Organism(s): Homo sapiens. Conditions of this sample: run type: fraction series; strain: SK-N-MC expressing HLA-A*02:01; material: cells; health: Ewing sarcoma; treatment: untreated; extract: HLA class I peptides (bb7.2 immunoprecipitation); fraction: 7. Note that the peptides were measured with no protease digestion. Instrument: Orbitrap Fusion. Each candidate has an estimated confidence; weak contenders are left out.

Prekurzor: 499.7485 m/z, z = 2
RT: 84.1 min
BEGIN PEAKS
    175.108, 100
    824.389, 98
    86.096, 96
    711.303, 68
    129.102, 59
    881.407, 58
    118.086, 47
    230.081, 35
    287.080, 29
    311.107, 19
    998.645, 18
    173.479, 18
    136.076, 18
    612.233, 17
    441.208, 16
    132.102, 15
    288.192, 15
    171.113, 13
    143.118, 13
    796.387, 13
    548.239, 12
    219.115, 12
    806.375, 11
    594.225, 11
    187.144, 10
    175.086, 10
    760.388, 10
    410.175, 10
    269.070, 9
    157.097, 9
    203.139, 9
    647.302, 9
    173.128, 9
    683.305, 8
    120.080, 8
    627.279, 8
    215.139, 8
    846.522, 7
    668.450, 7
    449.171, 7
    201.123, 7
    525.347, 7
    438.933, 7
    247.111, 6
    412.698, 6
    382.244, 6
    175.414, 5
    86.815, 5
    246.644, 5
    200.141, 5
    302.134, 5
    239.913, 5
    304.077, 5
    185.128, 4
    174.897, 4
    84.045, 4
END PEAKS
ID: YM(ox)VSDVLGV (secure)
PTMs: oxidation on M2
Precursor mass error: +3.4 ppm
Backbone bonds with an ion: 6 of 8
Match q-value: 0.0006
Order not fixed by the main ion series: Y1-M2, S4-D5
Fragment assignments: imm. L/I at 86.096; y1 at 118.086; imm. Y at 136.076; internal-LG-CO at 143.118; y2-H2O at 157.097; internal-LG at 171.113; y2 at 175.108; internal-M(ox)V-CO at 219.115; internal-M(ox)V at 247.111; y3 at 288.192; internal-VSD at 302.134; b2 at 311.107; b3 at 410.175; internal-M(ox)VSD at 449.171; b5-CH4SO at 548.239; b5-H2O at 594.225; b5 at 612.233; b6-CH4SO at 647.302; a6 at 683.305; b6 at 711.303; b7-CH4SO at 760.388; a7 at 796.387; b7-H2O at 806.375; b7 at 824.389; b8 at 881.407